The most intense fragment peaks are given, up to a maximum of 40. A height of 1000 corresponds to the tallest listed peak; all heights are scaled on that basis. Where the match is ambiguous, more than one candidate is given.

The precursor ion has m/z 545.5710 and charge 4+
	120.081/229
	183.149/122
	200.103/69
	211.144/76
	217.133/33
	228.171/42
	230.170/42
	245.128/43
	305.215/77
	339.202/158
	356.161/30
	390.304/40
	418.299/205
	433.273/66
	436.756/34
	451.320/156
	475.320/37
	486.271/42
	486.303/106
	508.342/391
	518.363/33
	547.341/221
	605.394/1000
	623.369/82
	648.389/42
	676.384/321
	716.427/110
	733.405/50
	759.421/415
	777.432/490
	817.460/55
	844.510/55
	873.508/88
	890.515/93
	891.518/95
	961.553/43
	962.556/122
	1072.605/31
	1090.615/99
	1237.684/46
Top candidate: [+304.2071]-LEETLAQFPLQPGK[+304.2071]
Probability: 99%
Molecular formula: C88[13C]14H165N19[15N]4O28
Theoretical neutral mass: 2178.2546 Da
Mass error: +0.2 ppm
Share of listed intensity explained: 81%
Backbone bonds with an ion: 9 of 13
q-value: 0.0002
Explained peaks:
  451.320 y1+
  508.342 y2+
  605.394 y3+
  418.299 b1+
  547.341 b2+
  676.384 b3+
  777.432 b4+
  890.515 b5+
  961.553 b6+
  716.427 y4-NH3+
  759.421 b4-H2O+
  390.304 a1+
  648.389 a3+
  183.149 internal-PL-CO
  200.103 internal-AQ
  211.144 internal-PL
  217.133 internal-FP-CO
  245.128 internal-FP
  339.202 internal-PLQ
  486.271 internal-QFPL
  120.081 F immonium
  305.215 whole tag
  891.518 b5+ 13C

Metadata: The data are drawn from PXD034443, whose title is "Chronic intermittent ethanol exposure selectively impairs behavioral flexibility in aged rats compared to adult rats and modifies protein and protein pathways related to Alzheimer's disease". Sample organism: Rattus norvegicus. Conditions of this sample: material: hippocampus; time: young adult (8 weeks old at start); tmt mix: ethanol gavage and water gavage rats; fraction: 10. Proteins were cut into peptides with trypsin. The experiment used Q Exactive HF as its mass spectrometer.